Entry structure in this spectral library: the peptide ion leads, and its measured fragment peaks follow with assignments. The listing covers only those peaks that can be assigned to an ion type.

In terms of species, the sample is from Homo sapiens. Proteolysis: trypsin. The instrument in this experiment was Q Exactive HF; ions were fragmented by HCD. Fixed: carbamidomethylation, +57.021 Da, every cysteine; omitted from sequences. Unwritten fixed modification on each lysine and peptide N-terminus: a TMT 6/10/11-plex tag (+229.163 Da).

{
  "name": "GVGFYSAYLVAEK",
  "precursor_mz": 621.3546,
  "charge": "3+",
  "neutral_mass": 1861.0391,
  "data": [[120.081, 206, "immonium F"], [136.076, 999, "immonium Y"], [143.118, 39, "internal VA-CO"], [171.113, 33, "internal VA"], [230.170, 539, "tag ion"], [287.191, 36, "b(1)"], [358.264, 29, "a(2)"], [376.276, 613, "y(1)"], [386.260, 80, "b(2)"], [443.281, 152, "b(3)"], [487.307, 41, "y(2)-H2O"], [505.318, 278, "y(2)"], [562.355, 103, "a(4)"], [576.356, 456, "y(3)"], [590.350, 409, "b(4)"], [675.424, 233, "y(4)"], [725.419, 60, "a(5)"], [753.414, 183, "b(5)"], [788.508, 55, "y(5)"], [812.451, 54, "a(6)"], [822.435, 303, "b(6)-H2O"], [840.445, 297, "b(6)"], [883.488, 115, "a(7)"], [893.472, 104, "b(7)-H2O"], [911.483, 456, "b(7)"], [1046.550, 72, "a(8)"], [1074.547, 144, "b(8)"]]
}
Probability correct: 99%

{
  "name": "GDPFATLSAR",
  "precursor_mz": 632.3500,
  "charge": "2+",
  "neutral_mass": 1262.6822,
  "data": [[112.087, 61, "immonium R-NH3"], [120.081, 189, "immonium F"], [158.092, 155, "y(1)-NH3"], [159.077, 37, "internal SA"], [175.119, 344, "y(1)"], [217.134, 73, "internal PF-CO"], [229.130, 38, "y(2)-NH3"], [230.170, 611, "tag ion"], [245.128, 83, "internal PF"], [246.156, 38, "y(2)"], [259.197, 35, "a(1)"], [287.191, 89, "b(1)"], [316.166, 92, "internal PFA"], [333.188, 33, "y(3)"], [402.219, 670, "b(2)"], [417.213, 76, "internal PFAT"], [499.271, 98, "b(3)"], [530.297, 37, "y(5)-NH3"], [547.320, 38, "y(5)"], [618.348, 52, "a(4)"], [646.340, 198, "b(4)"], [689.383, 87, "a(5)"], [717.377, 180, "b(5)"], [800.413, 137, "b(6)-H2O"], [818.424, 90, "b(6)"], [844.468, 87, "y(8)-H2O"], [862.478, 999, "y(8)"], [1000.530, 36, "b(8)-H2O"]]
}
Probability correct: 99%

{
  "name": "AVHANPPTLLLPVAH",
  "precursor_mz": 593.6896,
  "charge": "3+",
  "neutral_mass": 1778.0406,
  "data": [[110.072, 999, "immonium H"], [156.077, 698, "y(1)"], [209.103, 105, "y(2)-H2O"], [227.114, 339, "y(2)"], [230.170, 239, "tag ion"], [268.166, 122, "internal PVA"], [269.171, 308, "b(3)^2"], [294.181, 77, "internal PTL-H2O"], [301.206, 207, "b(1)"], [304.690, 83, "b(4)^2"], [312.192, 77, "internal PTL"], [361.712, 248, "b(5)^2"], [381.250, 79, "internal LPVA"], [400.275, 475, "b(2)"], [409.245, 123, "internal PPTL"], [410.237, 80, "b(6)^2"], [423.235, 282, "y(4)"], [500.283, 90, "b(8)-H2O^2"], [522.329, 138, "internal PPTLL"], [537.337, 263, "b(3)"], [608.374, 145, "b(4)"], [635.412, 98, "internal PPTLLL"], [722.417, 300, "b(5)"]]
}
Probability correct: 99%